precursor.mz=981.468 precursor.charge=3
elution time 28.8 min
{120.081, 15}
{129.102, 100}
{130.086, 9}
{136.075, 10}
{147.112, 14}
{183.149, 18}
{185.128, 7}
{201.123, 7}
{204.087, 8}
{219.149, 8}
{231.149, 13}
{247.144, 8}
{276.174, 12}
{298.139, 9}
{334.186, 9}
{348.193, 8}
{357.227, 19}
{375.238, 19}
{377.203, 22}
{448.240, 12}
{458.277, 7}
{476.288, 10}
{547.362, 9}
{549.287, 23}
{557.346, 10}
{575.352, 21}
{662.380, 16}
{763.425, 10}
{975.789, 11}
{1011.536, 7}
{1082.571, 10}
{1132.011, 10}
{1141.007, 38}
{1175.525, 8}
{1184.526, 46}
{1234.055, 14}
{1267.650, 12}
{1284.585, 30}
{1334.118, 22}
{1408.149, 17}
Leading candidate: KFVTVSPAEAYTDEDGQATFTITATEK with a sodium ion in place of a proton (+21.982 Da) (unlocalised) - fairly high
Taxon: Candidatus Brocadia
Measured neutral mass: 2941.382 Da
Fragment assignments:
{120.081, 15} imm(F)
{129.102, 100} y1-H2O
{130.086, 9} y1-NH3
{136.075, 10} imm(Y)
{147.112, 14} y1
{183.149, 18} unassigned
{185.128, 7} unassigned
{201.123, 7} internal VT
{204.087, 8} unassigned
{219.149, 8} internal FV-CO
{231.149, 13} unassigned
{247.144, 8} internal FV
{276.174, 12} b2
{298.139, 9} internal PAE
{334.186, 9} unassigned
{348.193, 8} internal FVT
{357.227, 19} b3-H2O
{375.238, 19} b3
{377.203, 22} y3
{448.240, 12} y4
{458.277, 7} b4-H2O
{476.288, 10} b4
{547.362, 9} a5
{549.287, 23} y5
{557.346, 10} b5-H2O
{575.352, 21} b5
{662.380, 16} b6
{763.425, 10} y7
{975.789, 11} parent-NH3^3
{1011.536, 7} y9
{1082.571, 10} y10
{1132.011, 10} b21-H2O^2
{1141.007, 38} b21^2
{1175.525, 8} y22-H2O^2
{1184.526, 46} y22^2
{1234.055, 14} y23^2
{1267.650, 12} y12
{1284.585, 30} y24^2
{1334.118, 22} b25^2
{1408.149, 17} unassigned

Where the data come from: Species in the dataset: Candidatus Kuenenia stuttgartensis and Candidatus Brocadia sapporoensis. Experimental condition: material: enrichment culture biomass. Digestion of the proteins employed trypsin. Mass spectrometer: Q Exactive. Fragmentation method: HCD.